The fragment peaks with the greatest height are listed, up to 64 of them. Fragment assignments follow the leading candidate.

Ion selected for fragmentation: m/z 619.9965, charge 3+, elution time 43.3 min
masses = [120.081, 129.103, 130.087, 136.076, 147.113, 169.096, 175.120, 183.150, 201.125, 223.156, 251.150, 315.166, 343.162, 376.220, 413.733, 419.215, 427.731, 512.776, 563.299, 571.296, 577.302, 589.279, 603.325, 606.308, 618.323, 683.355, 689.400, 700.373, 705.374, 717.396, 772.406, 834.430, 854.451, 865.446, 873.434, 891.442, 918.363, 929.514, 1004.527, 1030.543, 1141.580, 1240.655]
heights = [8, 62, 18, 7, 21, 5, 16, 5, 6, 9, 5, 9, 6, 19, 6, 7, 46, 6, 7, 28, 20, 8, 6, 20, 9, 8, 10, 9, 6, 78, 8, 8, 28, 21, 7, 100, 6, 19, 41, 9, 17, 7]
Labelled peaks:
  147.113 y1+
  376.220 y4+
  606.308 y6+
  705.374 y7+
  834.430 y8+
  891.442 y9+
  1004.527 y10+
  1141.580 y11+
  571.296 y11++
  1240.655 y12+
  772.406 y15++
  865.446 y17++
  315.166 b3+
  618.323 b6+
  717.396 b7+
  854.451 b8+
  427.731 b8++
  512.776 b10++
  577.302 b11++
  129.103 y1-H2O+
  130.087 y1-NH3+
  201.125 y2-NH3+
  589.279 y6-NH3+
  873.434 y9-H2O+
  169.096 b2-NH3+
  700.373 b7-NH3+
  419.215 b8-NH3++
  689.400 a7+
  223.156 HI-CO internal
  251.150 HI internal
  343.162 GEGV internal
  120.081 imm(F)
Top hit: KGEGVFVHIGEVTEGTAK
Match confidence: 0.99
Elemental formula: C82H132N22O27; Precursor error: +2.4 ppm; Share of listed intensity explained: 88%; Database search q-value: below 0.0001; Source protein: Alanine--tRNA ligase (alaS, Q57CU0); Residues: 526-543; Species: Brucella abortus; Precursor neutral mass: 1856.968 Da

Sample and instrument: Taxon: Brucella abortus. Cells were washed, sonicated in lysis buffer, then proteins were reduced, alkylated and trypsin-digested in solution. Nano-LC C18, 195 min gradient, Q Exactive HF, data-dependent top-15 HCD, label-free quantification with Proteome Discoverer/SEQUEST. Sample conditions: strain: 104-M; material: cells. Enzyme used for proteolysis: trypsin.